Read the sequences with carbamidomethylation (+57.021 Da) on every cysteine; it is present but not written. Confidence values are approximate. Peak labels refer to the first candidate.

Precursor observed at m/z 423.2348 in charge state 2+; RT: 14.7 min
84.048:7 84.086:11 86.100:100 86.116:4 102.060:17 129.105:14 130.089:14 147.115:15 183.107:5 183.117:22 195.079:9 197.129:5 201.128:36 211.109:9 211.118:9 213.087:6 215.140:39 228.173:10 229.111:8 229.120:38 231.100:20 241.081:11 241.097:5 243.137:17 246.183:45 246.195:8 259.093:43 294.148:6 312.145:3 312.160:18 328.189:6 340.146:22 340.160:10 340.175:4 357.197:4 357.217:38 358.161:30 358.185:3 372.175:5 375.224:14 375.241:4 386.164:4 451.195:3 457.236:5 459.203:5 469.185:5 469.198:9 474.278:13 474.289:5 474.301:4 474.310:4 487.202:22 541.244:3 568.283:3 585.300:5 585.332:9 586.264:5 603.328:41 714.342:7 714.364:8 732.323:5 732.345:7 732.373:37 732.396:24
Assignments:
147.115: y1
215.140: a2
243.137: b2
246.183: y2
328.189: internal VEV
357.217: y3-H2O
358.161: internal EEV
358.185: y6-NH3++
372.175: b3
375.224: y3
474.289: y4
487.202: internal EEVE
585.332: y5-H2O
603.328: y5
714.364: y6-H2O
732.373: y6
Proposed sequence: IEEVEVK
Confidence: near certain, 99%
Lower-ranked matches: none
Formula: C37H64N8O14 | Calculated monoisotopic mass: 844.4542 Da | Error: +1.0 ppm | Explained intensity: 36% | Cleavages seen: 6 of 6 | Precursor neutral mass: 844.455 Da | Residues whose order the peaks leave open: none

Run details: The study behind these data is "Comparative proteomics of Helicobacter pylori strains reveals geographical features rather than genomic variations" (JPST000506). Sample details: organism: Helicobacter pylori. Digestion protease: trypsin.